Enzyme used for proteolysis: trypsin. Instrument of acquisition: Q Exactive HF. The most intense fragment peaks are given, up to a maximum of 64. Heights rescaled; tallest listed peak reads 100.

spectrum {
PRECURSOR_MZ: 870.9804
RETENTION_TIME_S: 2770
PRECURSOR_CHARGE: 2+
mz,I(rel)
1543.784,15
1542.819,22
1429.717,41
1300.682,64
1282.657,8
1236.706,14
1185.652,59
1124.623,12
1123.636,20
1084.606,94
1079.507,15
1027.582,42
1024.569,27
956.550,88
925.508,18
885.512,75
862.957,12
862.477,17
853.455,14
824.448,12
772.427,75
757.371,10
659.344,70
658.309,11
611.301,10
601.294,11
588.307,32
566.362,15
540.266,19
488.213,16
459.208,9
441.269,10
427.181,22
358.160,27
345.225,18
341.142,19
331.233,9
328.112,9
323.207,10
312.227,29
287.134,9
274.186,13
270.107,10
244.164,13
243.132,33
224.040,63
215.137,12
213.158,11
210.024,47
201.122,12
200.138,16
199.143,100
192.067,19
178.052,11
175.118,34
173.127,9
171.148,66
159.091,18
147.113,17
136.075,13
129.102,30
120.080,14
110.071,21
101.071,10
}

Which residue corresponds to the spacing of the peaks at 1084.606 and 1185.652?
The peaks are 101.046 apart, matching threonine (T) with residue mass 101.048.

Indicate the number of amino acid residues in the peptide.
17 residues in total.

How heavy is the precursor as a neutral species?
It comes to 1739.946 Da, via (m/z − 1.00728) × 2.

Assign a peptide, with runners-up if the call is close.
VVLEDTGAALLANEAVR
Posterior probability: 99%

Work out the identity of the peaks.
171.15 (a2), 175.12 (y1), 199.14 (b2), 213.16 (internal VL), 215.14 (internal LE-CO), 243.13 (internal LE), 274.19 (y2), 312.23 (b3), 345.23 (y3), 358.16 (internal LED), 441.27 (b4), 459.21 (internal LEDT), 588.31 (y5), 659.34 (y6), 772.43 (y7), 885.51 (y8), 956.55 (y9), 1027.58 (y10), 1084.61 (y11), 1185.65 (y12), 1300.68 (y13), 1429.72 (y14)

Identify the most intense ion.
Peak m/z 199.143 -> b2: the first 2 residues (VV), charge 1+.

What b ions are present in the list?
b2, b3 and b4.

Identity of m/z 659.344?
The m/z 659.344 peak is y6, meaning the last 6 residues (ANEAVR), charge 1+.

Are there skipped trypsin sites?
Count: 0.